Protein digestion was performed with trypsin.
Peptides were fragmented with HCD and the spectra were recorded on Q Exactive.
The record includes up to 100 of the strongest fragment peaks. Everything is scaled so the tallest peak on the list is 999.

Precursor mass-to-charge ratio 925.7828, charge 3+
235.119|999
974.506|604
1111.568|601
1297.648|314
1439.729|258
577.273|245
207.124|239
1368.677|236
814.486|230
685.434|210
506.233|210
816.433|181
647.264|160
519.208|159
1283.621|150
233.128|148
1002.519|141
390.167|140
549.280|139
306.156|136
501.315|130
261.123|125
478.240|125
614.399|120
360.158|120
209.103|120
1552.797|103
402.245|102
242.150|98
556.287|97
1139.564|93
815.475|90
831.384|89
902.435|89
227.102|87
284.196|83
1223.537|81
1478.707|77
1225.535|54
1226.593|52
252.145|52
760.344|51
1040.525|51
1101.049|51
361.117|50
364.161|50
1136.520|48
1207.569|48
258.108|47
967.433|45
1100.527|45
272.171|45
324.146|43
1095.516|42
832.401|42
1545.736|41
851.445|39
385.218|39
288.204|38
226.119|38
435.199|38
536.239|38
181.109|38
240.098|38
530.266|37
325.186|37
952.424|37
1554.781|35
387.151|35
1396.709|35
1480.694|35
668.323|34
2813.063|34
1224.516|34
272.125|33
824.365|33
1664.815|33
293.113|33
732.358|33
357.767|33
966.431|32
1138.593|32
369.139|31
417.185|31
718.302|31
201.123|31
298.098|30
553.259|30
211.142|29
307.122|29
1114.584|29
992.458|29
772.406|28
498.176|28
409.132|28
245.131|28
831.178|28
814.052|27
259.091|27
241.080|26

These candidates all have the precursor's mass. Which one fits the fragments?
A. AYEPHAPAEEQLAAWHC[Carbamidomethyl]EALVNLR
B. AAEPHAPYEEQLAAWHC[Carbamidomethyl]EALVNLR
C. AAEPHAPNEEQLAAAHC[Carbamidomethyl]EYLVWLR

Option B. The b and y ions that match come to 16 for A, 19 for B and 5 for C.

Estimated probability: 99%
Peaks accounted for:
y2 +LR: 288.204
y3 +N: 402.245
y4 +V: 501.315
y5 +L: 614.399
y6 +A: 685.434
y7 +E: 814.486
y8 +C[Carbamidomethyl]: 974.506
y9 +H: 1111.568
y9++: 556.287
y10 +W: 1297.648
y11 +A: 1368.677
y12 +A: 1439.729
y13 +L: 1552.797
b3 +AAE: 272.125
b5 +PH: 506.233
b6 +A: 577.273
b9 +PYE: 966.431
b11 +EQ: 1223.537
b14 +LAA: 1478.707
y3-NH3: 385.218
b15-NH3++: 824.365
a5: 478.240
a6: 549.280
internal-ALV: 284.196
internal-PHA: 306.156
internal-C[Carbamidomethyl]EA: 361.117
internal-EPH: 364.161
internal-EEQ-H2O: 369.139
internal-EEQ: 387.151
internal-PYE: 390.167
internal-AEPH: 435.199
internal-HC[Carbamidomethyl]EA: 498.176
internal-PYEE: 519.208
internal-PYEEQ: 647.264